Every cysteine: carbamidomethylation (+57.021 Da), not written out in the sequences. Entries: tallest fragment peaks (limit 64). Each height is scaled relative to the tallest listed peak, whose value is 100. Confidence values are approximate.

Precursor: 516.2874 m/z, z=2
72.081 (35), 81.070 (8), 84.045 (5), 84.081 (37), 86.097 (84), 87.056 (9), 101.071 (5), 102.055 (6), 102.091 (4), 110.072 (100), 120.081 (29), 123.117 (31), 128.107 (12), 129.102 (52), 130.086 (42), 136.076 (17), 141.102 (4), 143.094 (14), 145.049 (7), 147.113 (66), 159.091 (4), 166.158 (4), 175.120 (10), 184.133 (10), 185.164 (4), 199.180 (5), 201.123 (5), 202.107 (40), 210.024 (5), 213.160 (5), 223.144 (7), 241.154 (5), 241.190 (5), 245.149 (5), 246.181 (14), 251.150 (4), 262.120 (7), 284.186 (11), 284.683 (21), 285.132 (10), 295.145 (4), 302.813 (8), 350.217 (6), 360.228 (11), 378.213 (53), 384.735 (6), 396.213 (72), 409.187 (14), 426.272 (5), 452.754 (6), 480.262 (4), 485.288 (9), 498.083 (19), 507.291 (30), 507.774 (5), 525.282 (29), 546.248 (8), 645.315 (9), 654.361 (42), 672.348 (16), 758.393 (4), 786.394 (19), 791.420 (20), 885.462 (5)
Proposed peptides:
* (+27.99)-VLHFFNVK (85%)
PTMs: formylation on the N-terminus
Formula: C51H74N12O11
Mass error: +0.2 ppm
Bonds covered: 7 of 7
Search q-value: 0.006
Order not shown by the fragments: none
Annotated peaks:
147.113 y1 +K
246.181 y2 +V
360.228 y3 +N
507.291 y4 +F
654.361 y5 +F
791.420 y6 +H
396.213 y6 2+
452.754 y7 2+ +L
241.154 b2 +(+27.99)-VL
378.213 b3 +H
525.282 b4 +F
672.348 b5 +F
786.394 b6 +N
885.462 b7 +V
129.102 y1-H2O
130.086 y1-NH3
223.144 b2-H2O
213.160 a2
350.217 a3
758.393 a6
507.774 parent-NH3 2+
251.150 internal-LH
262.120 internal-FN
285.132 internal-HF
295.145 internal-FF
409.187 internal-FFN
546.248 internal-HFFN
72.081 immonium V
84.081 immonium K-NH3
86.097 immonium L/I
87.056 immonium N
110.072 immonium H
120.081 immonium F

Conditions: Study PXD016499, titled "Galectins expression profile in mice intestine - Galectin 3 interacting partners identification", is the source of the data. This sample is of Mus musculus origin. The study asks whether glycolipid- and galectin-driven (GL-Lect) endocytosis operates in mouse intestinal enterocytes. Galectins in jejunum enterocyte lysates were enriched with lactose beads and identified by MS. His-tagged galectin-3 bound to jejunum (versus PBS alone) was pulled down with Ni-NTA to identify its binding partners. Sample details: strain: C57BL/6; material: jejunum enterocytes. enzyme=trypsin. Fragment ions were generated by HCD.